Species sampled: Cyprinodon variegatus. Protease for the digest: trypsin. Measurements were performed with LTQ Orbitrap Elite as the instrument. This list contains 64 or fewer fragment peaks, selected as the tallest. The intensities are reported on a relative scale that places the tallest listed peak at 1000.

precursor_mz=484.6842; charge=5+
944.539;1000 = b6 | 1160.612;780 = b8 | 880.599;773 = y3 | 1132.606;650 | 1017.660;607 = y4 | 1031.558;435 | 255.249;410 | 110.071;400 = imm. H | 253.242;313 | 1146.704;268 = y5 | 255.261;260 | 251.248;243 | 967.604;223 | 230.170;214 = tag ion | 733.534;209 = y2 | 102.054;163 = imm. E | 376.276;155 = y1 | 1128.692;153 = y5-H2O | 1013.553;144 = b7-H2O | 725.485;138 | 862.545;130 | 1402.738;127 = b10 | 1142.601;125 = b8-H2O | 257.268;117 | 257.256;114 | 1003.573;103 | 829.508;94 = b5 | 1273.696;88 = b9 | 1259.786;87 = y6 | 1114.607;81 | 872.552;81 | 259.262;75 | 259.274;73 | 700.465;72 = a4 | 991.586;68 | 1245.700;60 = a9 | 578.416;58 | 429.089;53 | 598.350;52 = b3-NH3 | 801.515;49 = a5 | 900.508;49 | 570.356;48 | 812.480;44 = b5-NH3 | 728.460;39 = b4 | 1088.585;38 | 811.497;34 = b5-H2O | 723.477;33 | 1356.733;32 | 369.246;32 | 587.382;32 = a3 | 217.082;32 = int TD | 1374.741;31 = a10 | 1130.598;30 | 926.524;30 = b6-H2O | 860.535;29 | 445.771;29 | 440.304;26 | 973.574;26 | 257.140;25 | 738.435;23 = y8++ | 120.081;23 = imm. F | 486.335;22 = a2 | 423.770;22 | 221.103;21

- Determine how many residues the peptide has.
  A total of 14 residues.

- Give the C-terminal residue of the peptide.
  That is lysine (K).

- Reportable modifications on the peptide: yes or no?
  Yes, list a TMT 6/10/11-plex tag on the N-terminus, a TMT 6/10/11-plex tag on K13 and a TMT 6/10/11-plex tag on K14.

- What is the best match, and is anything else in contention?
  [+229.1629]-RQTLTDSELEHFK[+229.1629]K[+229.1629]
Assignment confidence: 0.99

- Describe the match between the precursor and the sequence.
  Expected m/z 484.6841; deviation +0.3 ppm.